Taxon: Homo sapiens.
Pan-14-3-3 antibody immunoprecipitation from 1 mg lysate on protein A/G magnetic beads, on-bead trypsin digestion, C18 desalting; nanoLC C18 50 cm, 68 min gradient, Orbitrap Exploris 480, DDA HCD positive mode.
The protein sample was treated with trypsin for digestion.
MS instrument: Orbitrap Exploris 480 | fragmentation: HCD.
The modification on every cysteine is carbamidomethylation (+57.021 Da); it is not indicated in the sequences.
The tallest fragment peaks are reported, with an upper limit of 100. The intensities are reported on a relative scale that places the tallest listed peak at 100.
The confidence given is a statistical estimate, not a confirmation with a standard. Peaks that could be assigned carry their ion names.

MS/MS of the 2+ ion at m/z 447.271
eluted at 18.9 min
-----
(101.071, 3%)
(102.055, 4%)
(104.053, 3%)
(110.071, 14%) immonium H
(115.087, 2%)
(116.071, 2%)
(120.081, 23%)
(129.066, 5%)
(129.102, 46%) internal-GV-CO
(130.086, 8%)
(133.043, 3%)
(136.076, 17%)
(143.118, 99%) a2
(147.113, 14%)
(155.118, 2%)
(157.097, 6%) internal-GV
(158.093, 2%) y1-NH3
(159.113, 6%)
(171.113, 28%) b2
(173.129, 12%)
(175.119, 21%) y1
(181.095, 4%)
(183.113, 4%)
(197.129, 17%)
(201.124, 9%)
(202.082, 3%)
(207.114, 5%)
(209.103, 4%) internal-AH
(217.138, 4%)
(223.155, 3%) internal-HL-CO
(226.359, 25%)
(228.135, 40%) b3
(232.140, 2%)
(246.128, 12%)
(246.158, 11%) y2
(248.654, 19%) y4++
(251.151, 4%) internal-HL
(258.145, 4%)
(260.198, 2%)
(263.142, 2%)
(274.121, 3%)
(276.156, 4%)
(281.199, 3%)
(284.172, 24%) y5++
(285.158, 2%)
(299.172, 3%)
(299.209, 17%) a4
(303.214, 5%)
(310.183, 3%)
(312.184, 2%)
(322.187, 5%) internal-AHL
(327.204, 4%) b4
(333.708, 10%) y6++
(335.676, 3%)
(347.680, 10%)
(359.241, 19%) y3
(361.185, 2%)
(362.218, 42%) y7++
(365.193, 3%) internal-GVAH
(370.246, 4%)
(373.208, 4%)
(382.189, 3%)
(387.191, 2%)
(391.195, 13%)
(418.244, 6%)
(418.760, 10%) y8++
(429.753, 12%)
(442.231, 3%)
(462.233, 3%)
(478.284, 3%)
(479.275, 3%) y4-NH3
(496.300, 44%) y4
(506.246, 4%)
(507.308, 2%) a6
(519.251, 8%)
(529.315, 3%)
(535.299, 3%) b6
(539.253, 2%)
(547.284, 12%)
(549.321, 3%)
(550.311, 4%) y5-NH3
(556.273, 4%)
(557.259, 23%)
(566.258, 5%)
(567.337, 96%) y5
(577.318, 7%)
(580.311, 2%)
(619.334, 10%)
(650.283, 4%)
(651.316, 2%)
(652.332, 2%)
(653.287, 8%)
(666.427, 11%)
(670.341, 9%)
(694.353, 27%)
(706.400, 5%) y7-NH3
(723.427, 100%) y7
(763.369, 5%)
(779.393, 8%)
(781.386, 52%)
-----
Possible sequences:
- GLGVAHLAR (confidence 0.99)
PTMs: none
Theoretical neutral mass: 892.5243 Da
Protein match: Protein FAM110A (FAM110A, Q9BQ89)
Position in protein: 218-226
Neutral mass: 892.527 Da
Residues whose order the peaks leave open: none